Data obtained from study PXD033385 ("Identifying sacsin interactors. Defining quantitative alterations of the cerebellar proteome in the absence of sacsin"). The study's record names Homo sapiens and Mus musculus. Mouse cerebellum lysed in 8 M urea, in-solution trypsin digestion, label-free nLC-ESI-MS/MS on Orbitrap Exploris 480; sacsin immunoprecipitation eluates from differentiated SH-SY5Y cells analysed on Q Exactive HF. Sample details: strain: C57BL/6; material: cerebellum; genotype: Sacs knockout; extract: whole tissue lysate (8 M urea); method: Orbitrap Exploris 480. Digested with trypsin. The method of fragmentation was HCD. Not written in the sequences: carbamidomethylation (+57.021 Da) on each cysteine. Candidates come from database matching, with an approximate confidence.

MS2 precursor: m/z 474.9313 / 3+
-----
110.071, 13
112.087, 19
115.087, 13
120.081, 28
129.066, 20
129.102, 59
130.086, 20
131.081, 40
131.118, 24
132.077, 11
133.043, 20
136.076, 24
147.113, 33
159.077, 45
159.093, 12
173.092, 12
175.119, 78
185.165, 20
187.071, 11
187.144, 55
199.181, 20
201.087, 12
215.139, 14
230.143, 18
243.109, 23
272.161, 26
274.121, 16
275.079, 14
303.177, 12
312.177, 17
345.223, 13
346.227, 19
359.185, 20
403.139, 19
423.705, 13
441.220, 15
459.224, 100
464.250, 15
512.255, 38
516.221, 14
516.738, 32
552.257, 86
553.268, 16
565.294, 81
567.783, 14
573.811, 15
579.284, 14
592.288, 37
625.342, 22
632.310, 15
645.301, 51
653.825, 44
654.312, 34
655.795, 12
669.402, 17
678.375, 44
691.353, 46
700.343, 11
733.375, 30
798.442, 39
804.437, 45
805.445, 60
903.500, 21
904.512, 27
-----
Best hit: LRQVTAELAEHR [90%]
Modified residues: none; Mass error: -1.3 ppm; Cleavages seen: 6 of 11; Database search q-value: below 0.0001; Source protein: PH and SEC7 domain-containing protein 2 (Psd2, Q6P1I6); Position in protein: 664-675; Protein's organism: Mus musculus; Order not fixed by the main ion series: L1-A6
Fragment matches: {"175.119": "y1", "312.177": "y2", "441.220": "y3", "512.255": "y4", "625.342": "y5", "669.402": "b6", "798.442": "b7", "110.071": "immonium H", "112.087": "immonium R-NH3"}
Likely interfering peptide: ICNQVLVCERK (3+), giving y1 147.113, b2 274.121, b4 516.221, y4 592.288, y5 691.353, y6 804.437, y7 903.500